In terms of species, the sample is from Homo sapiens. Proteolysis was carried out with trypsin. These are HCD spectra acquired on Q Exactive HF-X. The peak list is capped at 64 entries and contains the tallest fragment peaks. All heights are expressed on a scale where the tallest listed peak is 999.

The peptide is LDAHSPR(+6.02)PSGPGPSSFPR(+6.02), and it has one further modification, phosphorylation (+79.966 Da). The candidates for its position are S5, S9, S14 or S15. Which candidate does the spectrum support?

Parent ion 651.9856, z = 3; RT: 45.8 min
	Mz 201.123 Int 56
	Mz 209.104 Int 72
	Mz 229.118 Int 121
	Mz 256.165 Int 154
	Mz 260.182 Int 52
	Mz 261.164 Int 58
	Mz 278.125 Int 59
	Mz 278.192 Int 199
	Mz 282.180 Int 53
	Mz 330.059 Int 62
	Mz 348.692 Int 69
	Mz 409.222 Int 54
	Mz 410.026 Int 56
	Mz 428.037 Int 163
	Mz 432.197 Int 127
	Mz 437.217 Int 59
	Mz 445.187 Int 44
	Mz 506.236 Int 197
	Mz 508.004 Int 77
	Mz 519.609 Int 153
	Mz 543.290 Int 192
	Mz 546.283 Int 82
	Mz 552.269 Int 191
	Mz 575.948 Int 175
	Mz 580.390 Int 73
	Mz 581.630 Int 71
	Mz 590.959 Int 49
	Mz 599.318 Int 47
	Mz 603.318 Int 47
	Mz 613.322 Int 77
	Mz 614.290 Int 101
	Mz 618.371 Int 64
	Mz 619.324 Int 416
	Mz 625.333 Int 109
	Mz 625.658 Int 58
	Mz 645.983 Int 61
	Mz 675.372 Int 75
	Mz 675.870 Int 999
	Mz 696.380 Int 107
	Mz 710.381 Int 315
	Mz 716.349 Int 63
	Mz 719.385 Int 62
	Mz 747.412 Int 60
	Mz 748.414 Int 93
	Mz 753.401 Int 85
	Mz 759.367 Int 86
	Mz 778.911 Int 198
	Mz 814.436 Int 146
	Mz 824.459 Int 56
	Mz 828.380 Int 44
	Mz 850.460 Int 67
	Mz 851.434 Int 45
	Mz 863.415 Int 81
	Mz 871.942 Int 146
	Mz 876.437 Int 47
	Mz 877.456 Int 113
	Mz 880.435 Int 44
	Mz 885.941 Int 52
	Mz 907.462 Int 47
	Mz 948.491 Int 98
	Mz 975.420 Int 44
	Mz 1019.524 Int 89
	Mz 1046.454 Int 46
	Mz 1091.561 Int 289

Assigned site S5: LDAHS(+79.97)PR(+6.02)PSGPGPSSFPR(+6.02). Fits S5, not S9: b7^2 at 432.197, y13^2 at 675.870 and y11 at 1091.561. b7^2 at 432.197, y13^2 at 675.870 and y11 at 1091.561 can be explained by S5 but not by S14. A fit to b7^2 at 432.197, y13^2 at 675.870 and y11 at 1091.561 is obtained with S5 and not with S15.

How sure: near certain
Annotated peaks:
mz,ion
675.870,y13^2
619.324,p-H3PO4^3
710.381,y14-H3PO4^2
1091.561,y11
278.192,y2
778.911,y15-H3PO4^2
506.236,b5-H3PO4
552.269,y15^3
575.948,y16^3
814.436,y16-H3PO4^2
871.942,y17-H3PO4^2
432.197,b7^2
229.118,b2
696.380,y6
614.290,y17^3
759.367,y14^2
753.401,y7
546.283,y11^2
863.415,y16^2
209.104,int(AH)
348.692,y6^2
850.460,y8
716.349,b15-H3PO4^2
645.983,p-H2O^3
437.217,b4
261.164,y2-NH3
201.123,a2
409.222,a4
260.182,y2-H2O
907.462,y9
599.318,y5